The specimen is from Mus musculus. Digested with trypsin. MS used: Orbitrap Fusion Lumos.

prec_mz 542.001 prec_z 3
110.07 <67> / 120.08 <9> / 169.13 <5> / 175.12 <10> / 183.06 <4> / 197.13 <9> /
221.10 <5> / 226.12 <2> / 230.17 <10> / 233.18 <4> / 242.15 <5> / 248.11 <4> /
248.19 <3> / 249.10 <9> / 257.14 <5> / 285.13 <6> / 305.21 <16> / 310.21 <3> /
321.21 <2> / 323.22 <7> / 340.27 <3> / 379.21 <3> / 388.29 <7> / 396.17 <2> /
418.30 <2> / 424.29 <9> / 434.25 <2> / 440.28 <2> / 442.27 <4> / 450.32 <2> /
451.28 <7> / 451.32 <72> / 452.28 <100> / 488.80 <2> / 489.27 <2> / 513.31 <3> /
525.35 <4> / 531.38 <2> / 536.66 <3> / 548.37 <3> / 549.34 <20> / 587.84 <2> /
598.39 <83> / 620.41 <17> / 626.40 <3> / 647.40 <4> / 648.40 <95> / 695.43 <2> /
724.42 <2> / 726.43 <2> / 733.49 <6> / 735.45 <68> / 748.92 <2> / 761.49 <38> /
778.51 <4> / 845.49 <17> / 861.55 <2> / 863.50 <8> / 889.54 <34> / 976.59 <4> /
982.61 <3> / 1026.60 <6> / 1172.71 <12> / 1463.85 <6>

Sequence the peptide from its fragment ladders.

From precursor m/z 542.001 and charge 3+, the neutral mass comes to 1622.981 Da.

Reading from the C-terminal end, the y series starts at water plus a proton (19.018):
y1 451.32: +432.30 = K(+304.21)
y2 598.39: +147.07 = F
y3 735.45: +137.06 = H
y4 863.50: +128.05 = Q
y5 976.59: +113.09 = L/I
y7 1172.71: +196.12 = tentatively P + V, order unknown
Intact peptide (MH+) less the final y ion: 451.28 = F with the terminal +304.21

Reading the b ions from the N-terminus, with a proton (1.007) as the start:
b1 452.28: +451.27 = F with the terminal +304.21
b2 549.34: +97.06 = P
b3 648.40: +99.06 = V
b4 761.49: +113.09 = L/I
b5 889.54: +128.05 = Q
b6 1026.60: +137.06 = H
The last b ion falls 579.38 short of MH+ minus water, which corresponds to tentatively F + K(+304.21), order unknown

Assigned peptide (tmtpro)-FPVIQHFK(tmtpro), theoretical mass 1622.979 Da. The mass differences alone cannot distinguish L from I.

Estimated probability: 99%
Annotated peaks:
451.32: y1 +K(tmtpro)
598.39: y2 +F
735.45: y3 +H
863.50: y4 +Q
976.59: y5 +I
488.80: y5 2+
1172.71: y7 +PV
452.28: b1 +(tmtpro)-F
549.34: b2 +P
648.40: b3 +V
761.49: b4 +I
889.54: b5 +Q
1026.60: b6 +H
845.49: y4-H2O
424.29: a1
620.41: a3
733.49: a4
861.55: a5
169.13: int PV-CO
197.13: int PV
242.15: int IQ
257.14: int HF-CO
285.13: int HF
310.21: int PVI
379.21: int IQH
110.07: immonium H
120.08: immonium F
305.21: intact tag